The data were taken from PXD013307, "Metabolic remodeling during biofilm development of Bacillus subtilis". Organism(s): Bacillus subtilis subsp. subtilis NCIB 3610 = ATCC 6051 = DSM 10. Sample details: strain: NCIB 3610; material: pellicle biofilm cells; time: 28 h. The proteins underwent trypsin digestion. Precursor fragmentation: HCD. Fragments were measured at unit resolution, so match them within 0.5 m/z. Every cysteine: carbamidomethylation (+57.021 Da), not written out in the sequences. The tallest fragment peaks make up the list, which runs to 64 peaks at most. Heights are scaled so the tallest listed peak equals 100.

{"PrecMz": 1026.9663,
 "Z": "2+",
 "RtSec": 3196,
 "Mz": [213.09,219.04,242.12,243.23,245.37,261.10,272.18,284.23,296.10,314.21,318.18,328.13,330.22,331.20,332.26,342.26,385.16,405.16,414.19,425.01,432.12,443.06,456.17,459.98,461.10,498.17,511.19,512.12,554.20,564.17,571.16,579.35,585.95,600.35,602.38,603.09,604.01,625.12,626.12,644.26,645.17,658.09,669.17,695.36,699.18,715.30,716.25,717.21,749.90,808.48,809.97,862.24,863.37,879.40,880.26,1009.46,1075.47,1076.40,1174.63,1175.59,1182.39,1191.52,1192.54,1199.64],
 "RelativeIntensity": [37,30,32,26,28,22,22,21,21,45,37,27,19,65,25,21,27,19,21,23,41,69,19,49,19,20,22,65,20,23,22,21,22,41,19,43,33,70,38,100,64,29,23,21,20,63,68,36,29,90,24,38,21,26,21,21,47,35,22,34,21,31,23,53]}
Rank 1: (-17.03)-QSEDCLYVNVFAPDTPSK, probability 99%
Calculated mass: 2051.9146 Da
Precursor error: +1.7 ppm
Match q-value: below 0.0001
Protein: Para-nitrobenzyl esterase (pnbA, P37967)
Protein's organism: Bacillus subtilis
Residues whose order the peaks leave open: Q1-E3, N9-V10, P13-D14, P16-K18
Identified fragments: b3 (328.13), y3 (331.20), y4-18 (414.19), b4-18 (425.01), y4 (432.12), b4 (443.06), b5 (603.09), y6 (644.26), b6-17 (699.18), y7 (715.30), b6 (716.25), b6+i (717.21), b7-17 or y8 (862.24), y10 (1075.47), y10+i (1076.40), y11 (1174.63), b10 (1191.52), b10+i (1192.54)